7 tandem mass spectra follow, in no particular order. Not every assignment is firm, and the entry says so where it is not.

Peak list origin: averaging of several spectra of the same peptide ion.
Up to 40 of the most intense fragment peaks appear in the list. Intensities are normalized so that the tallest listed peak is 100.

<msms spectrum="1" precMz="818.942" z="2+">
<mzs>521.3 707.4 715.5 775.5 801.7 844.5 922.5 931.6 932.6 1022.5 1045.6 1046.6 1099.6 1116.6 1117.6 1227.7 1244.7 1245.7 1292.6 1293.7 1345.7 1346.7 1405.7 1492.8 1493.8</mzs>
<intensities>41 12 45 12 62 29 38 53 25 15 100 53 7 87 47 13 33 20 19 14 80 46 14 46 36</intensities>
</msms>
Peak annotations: 715.5 y7 | 844.5 y8 +E | 931.6 y9 +S | 1045.6 y10 +N | 1116.6 y11 +A | 1244.7 y12 +Q | 1345.7 y13 +T | 521.3 b3 +(itraq4)-FTQ | 922.5 b7 | 1292.6 b11 | 1405.7 b12 +L | 1099.6 y11-NH3 | 1227.7 y12-NH3 | 775.5 b6-H2O | 932.6 y9 13C | 1046.6 y10 13C | 1117.6 y11 13C | 1245.7 y12 13C | 1293.7 b11 13C | 1346.7 y13 13C
Matches:
1. (itraq4)-FTQANSEVSALLGR - secure
Modifications: an iTRAQ 4-plex tag on the N-terminus | Residues whose order the peaks leave open: V8-L11, G13-R14

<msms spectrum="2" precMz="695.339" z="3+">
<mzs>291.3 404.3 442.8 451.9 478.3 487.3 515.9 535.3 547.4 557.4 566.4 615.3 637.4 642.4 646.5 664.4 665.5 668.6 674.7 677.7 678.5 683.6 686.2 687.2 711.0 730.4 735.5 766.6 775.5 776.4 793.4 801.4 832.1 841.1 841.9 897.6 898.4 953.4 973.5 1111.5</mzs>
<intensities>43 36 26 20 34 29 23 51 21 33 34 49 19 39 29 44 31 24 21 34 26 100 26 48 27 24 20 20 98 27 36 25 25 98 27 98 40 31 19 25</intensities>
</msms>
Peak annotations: 291.3 y1 +K(itraq4) | 404.3 y2 +I | 535.3 y3 +M | 664.4 y4 +E | 793.4 y5 +E | 953.4 y6 +C(cam) | 1111.5 y8 +GT | 642.4 y10++ +TA | 677.7 y11++ +A | 735.5 y12++ +N(deam) | 615.3 b4 | 730.4 b5 +N(deam) | 801.4 b6 +A | 451.9 b7++ +T | 973.5 b8 +A | 487.3 b8++ | 515.9 b9++ +G | 566.4 b10++ +T | 646.5 b11++ +C(cam) | 711.0 b12++ +E | 775.5 b13++ +E | 841.1 b14++ +M | 897.6 b15++ +I | 547.4 y8-H2O++ | 478.3 b8-H2O++ | 557.4 b10-H2O++ | 637.4 b11-H2O++ | 832.1 b14-H2O++
Matches:
1. (itraq4)-GHYLN(deam)ATAGTC(cam)EEMIK(itraq4) - secure
Modifications: an iTRAQ 4-plex tag on the N-terminus, deamidation on N5, carbamidomethylation on C11 and an iTRAQ 4-plex tag on K16 | Residues whose order the peaks leave open: G1-L4

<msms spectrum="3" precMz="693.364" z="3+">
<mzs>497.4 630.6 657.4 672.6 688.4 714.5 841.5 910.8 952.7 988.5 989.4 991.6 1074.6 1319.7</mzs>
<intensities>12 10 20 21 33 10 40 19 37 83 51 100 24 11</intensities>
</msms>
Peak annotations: 688.4 y6 | 988.5 y9 +NDA | 910.8 y17++ | 991.6 b8 | 1319.7 b11 +VND | 952.7 b17++ | 989.4 y9 13C
Matches:
1. (itraq4)-LASLADLYVNDAFGTAHR - probable
Modifications: an iTRAQ 4-plex tag on the N-terminus | Residues whose order the peaks leave open: A2-Y8, N10-D11, F13-H17

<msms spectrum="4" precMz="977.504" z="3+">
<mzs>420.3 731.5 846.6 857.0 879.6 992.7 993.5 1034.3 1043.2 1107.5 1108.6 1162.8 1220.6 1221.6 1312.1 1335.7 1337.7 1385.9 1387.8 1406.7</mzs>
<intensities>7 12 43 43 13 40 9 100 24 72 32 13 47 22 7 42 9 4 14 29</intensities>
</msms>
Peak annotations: 420.3 y2 +EK(itraq4) | 846.6 y6 | 1107.5 y8 +C(cam)T | 1220.6 y9 +I | 1335.7 y10 +D | 1406.7 y11 +A | 1162.8 y17++ | 857.0 y19+++ +DE | 879.6 b5 | 1387.8 b9 | 992.7 b14++ | 1043.2 b15++ +T | 1034.3 b15-H2O++ | 1108.6 y8 13C | 1221.6 y9 13C
Matches:
1. (itraq4)-AFDEK(itraq4)LFTFHADIC(cam)TLPDTEK(itraq4) - secure
Modifications: an iTRAQ 4-plex tag on the N-terminus, an iTRAQ 4-plex tag on K5, carbamidomethylation on C14 and an iTRAQ 4-plex tag on K21 | Residues whose order the peaks leave open: A1-F2, D3-E4, L6-F9, L16-T19, E20-K21

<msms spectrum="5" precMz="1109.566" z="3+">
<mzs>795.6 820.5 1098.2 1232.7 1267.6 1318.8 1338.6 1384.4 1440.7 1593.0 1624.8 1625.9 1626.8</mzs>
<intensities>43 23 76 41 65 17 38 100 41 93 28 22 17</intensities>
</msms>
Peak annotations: 820.5 y5 | 1267.6 y9 | 1338.6 y10 +A | 1624.8 y13 +NAT | 1232.7 b9 | 795.6 b12++ +GHY | 1318.8 b22++ | 1440.7 b24++ +MI | 1384.4 y22++ or b23++ | 1625.9 y13 13C
Matches:
1. (itraq4)-SQAETGEIK(itraq4)GHYLNATAGTC(cam)EEMIK(itraq4)R - probable
Modifications: an iTRAQ 4-plex tag on the N-terminus, an iTRAQ 4-plex tag on K9, carbamidomethylation on C20 and an iTRAQ 4-plex tag on K25 | Residues whose order the peaks leave open: S1-K9, G10-Y12, N14-T16, G18-E21, M23-I24, K25-R26

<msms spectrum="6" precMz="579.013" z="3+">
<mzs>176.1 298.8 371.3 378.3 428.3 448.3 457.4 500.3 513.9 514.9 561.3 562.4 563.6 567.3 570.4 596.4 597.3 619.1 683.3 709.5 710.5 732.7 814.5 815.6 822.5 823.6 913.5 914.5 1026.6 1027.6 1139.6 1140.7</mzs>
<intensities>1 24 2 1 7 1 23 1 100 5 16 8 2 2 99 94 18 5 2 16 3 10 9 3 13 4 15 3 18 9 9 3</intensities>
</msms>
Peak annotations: 371.3 y3 +VPR | 428.3 y4 +G | 596.4 y6 +PA | 298.8 y6++ | 709.5 y7 +I | 822.5 y8 +I | 814.5 b7 | 913.5 b8 +V | 457.4 b8++ | 1026.6 b9 +I | 513.9 b9++ | 1139.6 b10 +I | 570.4 b10++ | 619.1 b11++ +P | 732.7 b14++ +AGV | 561.3 b10-H2O++ | 597.3 y6 13C | 710.5 y7 13C | 815.6 b7 13C | 823.6 y8 13C | 914.5 b8 13C | 1027.6 b9 13C | 1140.7 b10 13C
Matches:
1. (itraq4)-ALEGADLVIIPAGVPR - probable
Modifications: an iTRAQ 4-plex tag on the N-terminus | Residues whose order the peaks leave open: A1-L7, P15-R16

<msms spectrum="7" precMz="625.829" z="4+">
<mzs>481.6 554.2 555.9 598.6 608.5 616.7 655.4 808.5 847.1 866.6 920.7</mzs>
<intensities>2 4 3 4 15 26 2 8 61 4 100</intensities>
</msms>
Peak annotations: 847.1 y14++ | 808.5 b6 | 920.7 b15++
Matches:
1. (itraq4)-LGEHNIDVLEGN(deam)EQFINAAK(itraq4) - outside chance
2. (itraq4)-LGEHN(deam)IDVLEGNEQFINAAK(itraq4) - outside chance
3. (itraq4)-LGEHNIDVLEGNEQFIN(deam)AAK(itraq4) - outside chance
4. (itraq4)-LGEHNIDVLEGNEQ(deam)FINAAK(itraq4) - outside chance
The doubt is over which residue is modified.

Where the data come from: The sample was taken from Arabidopsis thaliana. MS/MS fragmentation: CID. Expect fragment mass errors of up to 0.5 m/z.